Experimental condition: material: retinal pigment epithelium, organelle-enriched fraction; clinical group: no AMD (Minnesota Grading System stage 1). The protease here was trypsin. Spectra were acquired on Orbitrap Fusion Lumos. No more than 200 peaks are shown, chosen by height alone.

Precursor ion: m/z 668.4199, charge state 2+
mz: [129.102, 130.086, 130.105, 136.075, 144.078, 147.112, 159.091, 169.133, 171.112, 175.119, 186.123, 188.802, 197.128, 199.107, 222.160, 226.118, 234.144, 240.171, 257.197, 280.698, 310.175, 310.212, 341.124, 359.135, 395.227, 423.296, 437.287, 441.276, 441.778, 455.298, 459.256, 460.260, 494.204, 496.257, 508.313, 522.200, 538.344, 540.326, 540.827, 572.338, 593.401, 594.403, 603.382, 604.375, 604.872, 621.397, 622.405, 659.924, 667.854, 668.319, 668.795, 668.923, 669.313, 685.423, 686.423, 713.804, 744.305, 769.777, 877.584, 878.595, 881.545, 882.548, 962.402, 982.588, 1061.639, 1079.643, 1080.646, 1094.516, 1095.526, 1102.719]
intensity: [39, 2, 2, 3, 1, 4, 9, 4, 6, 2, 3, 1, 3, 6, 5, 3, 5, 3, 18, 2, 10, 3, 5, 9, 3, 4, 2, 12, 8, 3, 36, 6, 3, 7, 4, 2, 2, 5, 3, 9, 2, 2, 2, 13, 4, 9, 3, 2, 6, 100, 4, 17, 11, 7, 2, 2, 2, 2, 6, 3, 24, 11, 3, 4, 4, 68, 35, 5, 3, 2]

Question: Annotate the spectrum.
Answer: 1079.64: y10; 129.10: y1-H2O; 459.26: y4; 1080.65: y10 isotope; 881.55: y8; 257.20: b2; 604.38: y11^2; 441.28: y8^2; 882.55: y8 isotope; 621.40: internal PTPVLL; 572.34: y5; 441.78: y8^2 isotope; 685.42: y6; 199.11: internal PT; 877.58: b8; 171.11: internal PT-CO; 460.26: y4 isotope; 540.33: y10^2; 234.14: y2; 147.11: y1; 1061.64: y10-H2O; 508.31: internal PTPVL; 169.13: internal PV-CO; 604.87: y11^2 isotope; 982.59: y9; 423.30: internal PVLL; 197.13: internal PV; 878.60: b8 isotope; 622.41: internal PTPVLL isotope; 455.30: b4; 395.23: internal PTPV; 240.17: b2-NH3; 540.83: y10^2 isotope; 310.21: internal PVL; 226.12: internal PQ; 437.29: b4-H2O; 686.42: y6 isotope; 130.09: y1-NH3; 130.11: y1-H2O isotope

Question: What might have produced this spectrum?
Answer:
1) KKPTPVLLPQSK (confidence 99%)

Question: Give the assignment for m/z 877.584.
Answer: Ion: b8. m/z: 877.584. Corresponds to the first 8 residues (KKPTPVLL), charge 1+.

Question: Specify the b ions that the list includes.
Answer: b2, b4 and b8.

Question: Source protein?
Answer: Translocation protein SEC63 homolog (SEC63, Q9UGP8), residues 534 to 545.

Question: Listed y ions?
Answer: y1, y2, y4, y5, y6, y8, y9, y10 and y11.